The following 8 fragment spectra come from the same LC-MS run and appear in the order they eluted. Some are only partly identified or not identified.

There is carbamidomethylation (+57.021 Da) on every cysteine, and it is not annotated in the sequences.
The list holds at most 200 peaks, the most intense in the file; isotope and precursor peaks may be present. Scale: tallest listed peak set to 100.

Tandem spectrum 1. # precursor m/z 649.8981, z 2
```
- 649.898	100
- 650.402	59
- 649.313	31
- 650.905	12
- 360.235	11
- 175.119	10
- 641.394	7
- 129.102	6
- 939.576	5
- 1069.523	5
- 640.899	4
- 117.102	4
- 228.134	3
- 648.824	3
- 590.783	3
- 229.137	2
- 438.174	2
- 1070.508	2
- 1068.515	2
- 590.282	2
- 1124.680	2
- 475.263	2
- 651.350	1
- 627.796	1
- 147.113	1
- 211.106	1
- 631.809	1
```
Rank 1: no peptide assigned

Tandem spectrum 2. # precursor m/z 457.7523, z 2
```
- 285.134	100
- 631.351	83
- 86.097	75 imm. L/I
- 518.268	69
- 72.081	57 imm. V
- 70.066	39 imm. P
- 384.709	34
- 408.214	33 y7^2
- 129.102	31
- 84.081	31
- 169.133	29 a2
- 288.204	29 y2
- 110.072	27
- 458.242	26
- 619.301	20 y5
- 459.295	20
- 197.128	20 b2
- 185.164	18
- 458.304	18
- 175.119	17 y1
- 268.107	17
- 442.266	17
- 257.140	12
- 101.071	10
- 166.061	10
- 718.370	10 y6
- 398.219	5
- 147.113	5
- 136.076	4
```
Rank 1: VPVSEDIR (0.85)
Calculated mass: 913.4869 Da | Error: +3.4 ppm

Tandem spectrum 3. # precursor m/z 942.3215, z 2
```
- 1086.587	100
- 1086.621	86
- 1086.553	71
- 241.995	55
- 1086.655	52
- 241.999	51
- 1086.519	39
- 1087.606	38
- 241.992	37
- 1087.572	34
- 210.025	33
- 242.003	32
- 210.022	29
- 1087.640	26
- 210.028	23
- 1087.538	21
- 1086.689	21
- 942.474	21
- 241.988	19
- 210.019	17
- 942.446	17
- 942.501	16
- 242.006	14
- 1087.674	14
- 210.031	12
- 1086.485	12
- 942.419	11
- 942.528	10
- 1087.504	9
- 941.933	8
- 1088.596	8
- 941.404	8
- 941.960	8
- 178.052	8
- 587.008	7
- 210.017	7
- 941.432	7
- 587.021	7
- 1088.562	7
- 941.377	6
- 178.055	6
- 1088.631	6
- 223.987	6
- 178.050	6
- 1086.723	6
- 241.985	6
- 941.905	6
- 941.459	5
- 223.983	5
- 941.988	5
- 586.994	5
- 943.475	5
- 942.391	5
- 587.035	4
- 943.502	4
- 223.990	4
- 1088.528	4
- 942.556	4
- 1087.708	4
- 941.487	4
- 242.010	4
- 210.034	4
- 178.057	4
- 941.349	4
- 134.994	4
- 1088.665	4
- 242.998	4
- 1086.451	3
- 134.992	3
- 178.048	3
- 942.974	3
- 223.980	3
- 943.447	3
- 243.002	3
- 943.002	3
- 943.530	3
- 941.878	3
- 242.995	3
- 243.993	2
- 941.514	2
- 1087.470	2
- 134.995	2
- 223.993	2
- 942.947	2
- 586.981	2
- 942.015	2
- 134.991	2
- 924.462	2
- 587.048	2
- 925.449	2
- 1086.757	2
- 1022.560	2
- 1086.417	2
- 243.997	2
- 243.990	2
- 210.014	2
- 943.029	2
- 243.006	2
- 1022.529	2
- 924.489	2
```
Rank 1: none found

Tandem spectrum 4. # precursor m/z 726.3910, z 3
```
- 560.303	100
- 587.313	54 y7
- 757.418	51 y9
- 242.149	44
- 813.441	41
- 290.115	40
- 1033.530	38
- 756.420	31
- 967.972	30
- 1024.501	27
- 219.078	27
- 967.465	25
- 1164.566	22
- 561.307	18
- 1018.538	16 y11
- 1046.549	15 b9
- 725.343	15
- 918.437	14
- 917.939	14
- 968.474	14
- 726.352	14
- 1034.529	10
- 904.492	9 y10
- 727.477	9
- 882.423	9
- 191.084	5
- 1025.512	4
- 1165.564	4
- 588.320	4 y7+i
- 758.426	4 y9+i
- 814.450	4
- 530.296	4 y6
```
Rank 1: YVKEILANDINFGIGPAGTGK (0.90)
Calculated mass: 2176.1528 Da | Error: -0.8 ppm

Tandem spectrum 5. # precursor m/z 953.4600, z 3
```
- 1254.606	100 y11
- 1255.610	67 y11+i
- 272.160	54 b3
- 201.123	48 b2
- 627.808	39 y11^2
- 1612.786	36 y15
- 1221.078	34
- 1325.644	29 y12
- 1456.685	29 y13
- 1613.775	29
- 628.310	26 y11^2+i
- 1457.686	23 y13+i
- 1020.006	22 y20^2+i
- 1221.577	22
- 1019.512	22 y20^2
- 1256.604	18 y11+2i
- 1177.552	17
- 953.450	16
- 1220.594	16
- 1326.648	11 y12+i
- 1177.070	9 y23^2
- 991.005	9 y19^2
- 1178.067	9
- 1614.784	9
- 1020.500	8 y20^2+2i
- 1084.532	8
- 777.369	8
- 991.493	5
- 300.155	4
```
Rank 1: SIAFSGEEGPATVGVMAPGEYEFGTAKR (0.75) or SIAFEGSEGPATVGVMAPGEYEFGTAKR (0.10)
The evidence is split between these peptides.

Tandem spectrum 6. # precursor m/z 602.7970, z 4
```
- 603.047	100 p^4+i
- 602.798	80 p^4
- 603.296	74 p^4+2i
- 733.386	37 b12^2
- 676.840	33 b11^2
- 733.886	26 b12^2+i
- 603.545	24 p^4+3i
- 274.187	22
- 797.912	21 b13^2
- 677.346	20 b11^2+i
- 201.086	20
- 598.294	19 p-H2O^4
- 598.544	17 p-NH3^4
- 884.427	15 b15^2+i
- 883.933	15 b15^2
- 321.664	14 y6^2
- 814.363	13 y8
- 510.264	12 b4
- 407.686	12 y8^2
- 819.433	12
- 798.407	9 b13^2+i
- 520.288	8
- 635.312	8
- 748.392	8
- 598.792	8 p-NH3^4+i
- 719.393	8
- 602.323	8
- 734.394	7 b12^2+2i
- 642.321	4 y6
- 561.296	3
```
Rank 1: (-17.03)-QRELLEELRDSLEGDSSHSPK (0.90)
Calculated mass: 2407.1615 Da | Error: -1.1 ppm

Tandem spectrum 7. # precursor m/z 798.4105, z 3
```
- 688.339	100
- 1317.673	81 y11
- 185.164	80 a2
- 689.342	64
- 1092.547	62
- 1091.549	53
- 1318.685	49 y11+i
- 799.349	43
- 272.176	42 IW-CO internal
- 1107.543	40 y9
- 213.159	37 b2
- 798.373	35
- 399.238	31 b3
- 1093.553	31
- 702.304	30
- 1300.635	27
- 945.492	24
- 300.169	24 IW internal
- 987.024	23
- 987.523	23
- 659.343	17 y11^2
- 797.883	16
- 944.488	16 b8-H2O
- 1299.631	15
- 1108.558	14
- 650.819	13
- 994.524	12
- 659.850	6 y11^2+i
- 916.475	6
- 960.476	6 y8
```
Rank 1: VIWLEASYNPIFDAHDVLYK (0.65) or VIWLEASYNPLFDAHDVLYK (0.20)
Mass alone cannot separate the I and L versions.

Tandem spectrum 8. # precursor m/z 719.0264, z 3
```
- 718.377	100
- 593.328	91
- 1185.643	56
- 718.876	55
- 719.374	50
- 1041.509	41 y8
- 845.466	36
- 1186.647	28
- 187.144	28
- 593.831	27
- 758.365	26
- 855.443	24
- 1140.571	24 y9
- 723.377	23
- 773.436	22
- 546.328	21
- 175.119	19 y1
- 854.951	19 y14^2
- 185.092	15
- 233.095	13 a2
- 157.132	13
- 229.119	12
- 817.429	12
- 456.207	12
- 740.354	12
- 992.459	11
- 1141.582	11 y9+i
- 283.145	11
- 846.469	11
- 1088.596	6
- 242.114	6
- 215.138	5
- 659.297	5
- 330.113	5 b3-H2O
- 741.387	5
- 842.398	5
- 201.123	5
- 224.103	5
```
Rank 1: EMSVVENLLVAQHMWVNR (0.90)
Calculated mass: 2154.0714 Da | Error: -6.5 ppm

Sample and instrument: Sample source (organism): Pseudomonas putida KT2440. Experimental condition: strain: PaW85 (KT2440 isogenic); material: whole cells; genotype: wild type; medium: M9 glucose + casamino acids; time: mid-log phase. The peptides result from digestion with trypsin. The experiment used LTQ Orbitrap XL as its mass spectrometer.